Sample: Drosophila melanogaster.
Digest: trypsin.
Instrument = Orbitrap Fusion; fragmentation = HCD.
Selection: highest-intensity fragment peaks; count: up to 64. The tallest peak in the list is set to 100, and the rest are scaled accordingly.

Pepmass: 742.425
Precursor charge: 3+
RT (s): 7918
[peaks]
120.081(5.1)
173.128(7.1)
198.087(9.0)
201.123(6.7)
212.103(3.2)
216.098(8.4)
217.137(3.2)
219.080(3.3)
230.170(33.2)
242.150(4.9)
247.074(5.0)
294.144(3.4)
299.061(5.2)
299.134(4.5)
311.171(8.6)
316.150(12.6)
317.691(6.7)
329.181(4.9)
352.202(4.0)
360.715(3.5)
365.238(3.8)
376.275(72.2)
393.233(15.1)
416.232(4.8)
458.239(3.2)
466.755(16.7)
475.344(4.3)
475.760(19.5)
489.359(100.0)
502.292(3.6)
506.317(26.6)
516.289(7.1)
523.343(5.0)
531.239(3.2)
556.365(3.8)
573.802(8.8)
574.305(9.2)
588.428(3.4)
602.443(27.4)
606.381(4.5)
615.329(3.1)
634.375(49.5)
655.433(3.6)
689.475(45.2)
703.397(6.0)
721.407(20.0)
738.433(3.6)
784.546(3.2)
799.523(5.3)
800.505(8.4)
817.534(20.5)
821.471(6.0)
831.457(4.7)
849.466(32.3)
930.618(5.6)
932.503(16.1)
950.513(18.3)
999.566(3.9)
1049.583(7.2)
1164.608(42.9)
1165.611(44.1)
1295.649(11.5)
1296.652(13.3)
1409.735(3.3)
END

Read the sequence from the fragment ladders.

Converting the precursor at m/z 742.425 (3+) to neutral mass gives 2224.253 Da.

Stepping through the y ions from the C-terminus, beginning from water plus a proton (19.018):
y1 376.275: +357.257 = K(+229.16)
y2 489.359: +113.084 = L/I
y3 602.443: +113.084 = L/I
y4 689.475: +87.032 = S
y5 817.534: +128.059 = Q
y6 930.618: +113.084 = L/I
From the final y ion to the full peptide (MH+): 1294.64 = a gap, left open

b ions in order from the N-terminus, measured from a proton (1.007):
b1 393.233: +392.226 = Y with the terminal +229.16
b2 506.317: +113.084 = L/I
b3 634.375: +128.058 = Q
b4 721.407: +87.032 = S
b5 849.466: +128.059 = Q
b6 950.513: +101.047 = T
b7 1049.583: +99.070 = V
b8 1164.608: +115.025 = D
b9 1295.649: +131.041 = M

[+229.1629]-YLQSQTVDMLQSIIK[+229.1629] matches; calculated mass 2224.254 Da. The ladders do not distinguish L from I.

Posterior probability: 0.99
Labelled peaks:
173.128 int(TV-CO)
198.087 int(QS-H2O)
201.123 int(TV)
216.098 int(QS)
219.080 int(DM-CO)
230.170 intact tag
242.150 int(LQ)
247.074 int(DM)
311.171 int(LQS-H2O)
316.150 int(TVD)
329.181 int(LQS)
365.238 a(1)
376.275 y(1)
393.233 b(1)
489.359 y(2)
506.317 b(2)
602.443 y(3)
606.381 a(3)
634.375 b(3)
689.475 y(4)
703.397 b(4)-H2O
721.407 b(4)
799.523 y(5)-H2O
800.505 y(5)-NH3
817.534 y(5)
821.471 a(5)
831.457 b(5)-H2O
849.466 b(5)
930.618 y(6)
932.503 b(6)-H2O
950.513 b(6)
1049.583 b(7)
1164.608 b(8)
1165.611 b(8) M+1
1295.649 b(9)
1296.652 b(9) M+1